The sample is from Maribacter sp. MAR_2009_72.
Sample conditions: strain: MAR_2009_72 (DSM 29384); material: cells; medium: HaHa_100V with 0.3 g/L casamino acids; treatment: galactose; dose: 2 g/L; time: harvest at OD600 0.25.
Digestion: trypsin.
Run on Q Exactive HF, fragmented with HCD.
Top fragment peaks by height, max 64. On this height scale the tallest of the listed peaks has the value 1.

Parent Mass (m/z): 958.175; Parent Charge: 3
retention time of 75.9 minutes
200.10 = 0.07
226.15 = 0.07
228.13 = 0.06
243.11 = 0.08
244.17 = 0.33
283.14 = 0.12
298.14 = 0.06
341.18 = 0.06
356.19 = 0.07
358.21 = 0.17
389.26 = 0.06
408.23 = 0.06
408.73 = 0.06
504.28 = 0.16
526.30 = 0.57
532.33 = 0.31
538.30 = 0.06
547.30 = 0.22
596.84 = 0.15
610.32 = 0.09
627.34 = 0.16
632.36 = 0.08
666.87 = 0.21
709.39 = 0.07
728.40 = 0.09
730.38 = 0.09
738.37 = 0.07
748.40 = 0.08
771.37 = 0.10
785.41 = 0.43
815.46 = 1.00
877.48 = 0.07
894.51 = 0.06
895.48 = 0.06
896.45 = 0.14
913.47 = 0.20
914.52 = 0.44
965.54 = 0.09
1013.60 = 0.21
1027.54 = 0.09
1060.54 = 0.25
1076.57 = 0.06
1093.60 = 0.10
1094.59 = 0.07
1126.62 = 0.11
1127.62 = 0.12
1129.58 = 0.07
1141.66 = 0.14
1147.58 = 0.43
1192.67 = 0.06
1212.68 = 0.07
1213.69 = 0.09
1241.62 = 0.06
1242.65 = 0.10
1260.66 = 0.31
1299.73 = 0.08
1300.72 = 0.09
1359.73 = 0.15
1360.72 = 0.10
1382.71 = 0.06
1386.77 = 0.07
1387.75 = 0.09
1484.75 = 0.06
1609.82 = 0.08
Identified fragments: y2 (244.17), y3 (358.21), y5 (526.30), y6 (627.34), y7 (728.40), y8 (785.41), y9 (913.47), y10 (1060.54), y11 (1147.58), y12 (1260.66), y13 (1359.73), y15 (1609.82), b2 (243.11), b3 (356.19), b8 (894.51), b9 (965.54), b10 (1093.60), b10++ (547.30), b11 (1192.67), b11++ (596.84), b12++ (632.36), y2-H2O (226.15), y3-NH3 (341.18), y6-NH3 (610.32), y9-NH3 (896.45), y12-H2O (1242.65), b8-NH3 (877.48), b10-NH3 (1076.57), b10-H2O++ (538.30), b13-H2O++ (666.87), b14-H2O++ (748.40), int AQ (200.10), int NL (228.13), int PAN (283.14), int PAE (298.14)
ID: QNLKPAEIAQVASYVISFQGTTPANPK (prob. 0.50); or QNLKPAEIAQVASYVLSFQGTTPANPK (prob. 0.50)
The sequence fits with Ile and with Leu.